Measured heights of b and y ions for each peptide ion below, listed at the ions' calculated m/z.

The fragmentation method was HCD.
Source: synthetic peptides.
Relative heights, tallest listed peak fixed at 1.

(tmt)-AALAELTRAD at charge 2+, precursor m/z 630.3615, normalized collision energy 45
959.5156		0.100 (y(9))
899.5400		0.070 (b(7))
888.4785		0.070 (y(8))
798.4922		0.190 (b(6))
775.3945		0.080 (y(7))
704.3574		0.040 (y(6))
685.4082		1.000 (b(5))
575.3148		0.250 (y(5))
556.3656		0.710 (b(4))
485.3285		0.690 (b(3))
462.2307		0.080 (y(4))
372.2444		0.590 (b(2))
361.1830		0.110 (y(3))
301.2073		0.550 (b(1))
205.0819		0.080 (y(2))
134.0448		0.060 (y(1))

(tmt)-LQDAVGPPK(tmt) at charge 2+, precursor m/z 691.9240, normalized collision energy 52
813.4668		0.020 (b(6))
756.4453		0.030 (b(5))
726.4711		0.010 (y(5))
657.3769		0.180 (b(4))
627.4027		0.100 (y(4))
586.3398		1.000 (b(3))
570.3813		0.080 (y(3))
473.3285		0.290 (y(2))
471.3128		0.190 (b(2))
376.2757		0.310 (y(1))
343.2543		0.390 (b(1))

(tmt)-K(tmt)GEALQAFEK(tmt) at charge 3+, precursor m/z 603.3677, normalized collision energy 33
1156.7090		0.020 (b(7))
1085.6719		0.020 (b(6))
1035.6036		0.040 (y(7))
964.5665		0.030 (y(6))
957.6133		0.070 (b(5))
851.4824		0.140 (y(5))
844.5293		0.060 (b(4))
773.4922		0.050 (b(3))
723.4238		0.450 (y(4))
716.9136		0.090 (b(9)^2+)
652.3867		0.580 (y(3))
587.4281		0.030 (b(1))
578.8582		0.580 (b(7)^2+)
543.3396		1.000 (b(6)^2+)
505.3183		0.390 (y(2))
479.3103		0.540 (b(5)^2+)
422.7683		0.410 (b(4)^2+)
387.2497		0.340 (b(3)^2+)
376.2757		0.350 (y(1))
326.6970		0.030 (y(3)^2+)
322.7284		0.020 (b(2)^2+)
294.2177		0.050 (b(1)^2+)

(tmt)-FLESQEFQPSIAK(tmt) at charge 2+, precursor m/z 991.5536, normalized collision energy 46
1238.6255		0.020 (b(8))
1110.5669		0.050 (b(7))
963.4985		0.210 (b(6))
834.4559		0.220 (b(5))
744.4817		0.190 (y(5))
706.3973		0.240 (b(4))
647.4290		0.050 (y(4))
619.3653		0.540 (b(3))
560.3969		0.060 (y(3))
490.3227		0.430 (b(2))
447.3128		0.290 (y(2))
377.2386		1.000 (b(1))
376.2757		0.310 (y(1))

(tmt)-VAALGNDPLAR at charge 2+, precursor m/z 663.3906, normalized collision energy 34
1151.6622		0.020 (b(10))
1080.6251		0.020 (b(9))
997.5425		0.080 (y(10))
926.5054		0.030 (y(9))
870.4882		0.530 (b(7))
855.4683		0.020 (y(8))
755.4613		0.030 (b(6))
742.3842		0.030 (y(7))
641.4184		0.020 (b(5))
584.3969		0.080 (b(4))
471.3128		0.110 (b(3))
456.2929		1.000 (y(4))
400.2757		0.090 (b(2))
329.2386		0.140 (b(1))
246.1561		0.010 (y(2))
175.1190		0.090 (y(1))

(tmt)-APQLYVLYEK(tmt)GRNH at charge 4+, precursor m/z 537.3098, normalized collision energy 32
901.5345		0.050 (b(6))
810.9566		0.080 (y(11)^2+)
802.4661		0.220 (b(5))
754.4146		0.380 (y(10)^2+)
672.8829		0.800 (y(9)^2+)
664.3875		0.080 (b(13)^3+)
639.4027		0.640 (b(4))
623.3487		1.000 (y(8)^2+)
566.8067		0.620 (y(7)^2+)
526.3187		0.540 (b(3))
503.2788		0.040 (y(10)^3+)
485.2750		0.120 (y(6)^2+)
483.2422		0.020 (y(4))
448.9244		0.050 (y(9)^3+)
420.7537		0.070 (y(5)^2+)
415.9016		0.080 (y(8)^3+)
398.2601		0.020 (b(2))
378.2069		0.030 (y(7)^3+)
301.2073		0.100 (b(1))
156.0768		0.060 (y(1))

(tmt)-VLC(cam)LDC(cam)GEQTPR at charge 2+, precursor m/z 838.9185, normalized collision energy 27
1405.6653		0.090 (b(10))
1348.5984		0.250 (y(11))
1304.6177		0.070 (b(9))
1235.5143		0.140 (y(10))
1176.5591		0.160 (b(8))
1075.4836		0.080 (y(9))
1047.5165		0.030 (b(7))
990.4950		0.060 (b(6))
962.3996		0.110 (y(8))
847.3727		0.820 (y(7))
830.4644		1.000 (b(5))
715.4374		0.110 (b(4))
687.3420		0.060 (y(6))
602.3533		0.150 (b(3))
501.2780		0.250 (y(4))
442.3227		0.310 (b(2))
373.2194		0.070 (y(3))
329.2386		0.630 (b(1))
272.1717		0.150 (y(2))
175.1190		0.070 (y(1))

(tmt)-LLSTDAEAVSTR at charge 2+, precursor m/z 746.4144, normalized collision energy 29
1317.7100		0.030 (b(11))
1216.6622		0.080 (b(10))
1149.5746		0.530 (y(11))
1129.6302		0.250 (b(9))
1036.4906		0.440 (y(10))
1030.5618		0.220 (b(8))
959.5247		0.400 (b(7))
949.4585		0.130 (y(9))
848.4108		0.100 (y(8))
830.4821		0.080 (b(6))
759.4450		0.920 (b(5))
733.3839		1.000 (y(7))
662.3468		0.020 (y(6))
644.4180		0.060 (b(4))
543.3704		0.110 (b(3))
533.3042		0.440 (y(5))
462.2671		0.030 (y(4))
456.3383		0.400 (b(2))
363.1987		0.080 (y(3))
343.2543		0.630 (b(1))
276.1666		0.060 (y(2))
175.1190		0.220 (y(1))

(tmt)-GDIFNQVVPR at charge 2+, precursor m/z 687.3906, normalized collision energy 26
1102.6094		0.690 (b(8))
1087.5895		0.110 (y(9))
1003.5410		0.550 (b(7))
972.5625		0.720 (y(8))
904.4726		0.500 (b(6))
859.4785		0.250 (y(7))
776.4140		0.200 (b(5))
712.4100		0.100 (y(6))
662.3711		0.250 (b(4))
598.3671		0.090 (y(5))
515.3027		0.310 (b(3))
470.3085		0.090 (y(4))
402.2186		1.000 (b(2))
371.2401		0.140 (y(3))
287.1917		0.080 (b(1))
272.1717		0.520 (y(2))
175.1190		0.170 (y(1))

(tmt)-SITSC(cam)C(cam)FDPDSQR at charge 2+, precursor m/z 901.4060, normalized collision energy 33
1412.6024		0.030 (b(10))
1372.5256		0.020 (y(11))
1271.4779		0.010 (y(10))
1200.5227		0.300 (b(8))
1184.4459		0.010 (y(9))
1085.4957		0.020 (b(7))
938.4273		0.030 (b(6))
778.3967		0.030 (b(5))
717.3162		0.010 (y(6))
618.3660		0.050 (b(4))
602.2892		1.000 (y(5))
531.3340		0.080 (b(3))
430.2863		0.110 (b(2))
390.2096		0.420 (y(3))
317.2022		0.140 (b(1))
303.1775		0.020 (y(2))
175.1190		0.110 (y(1))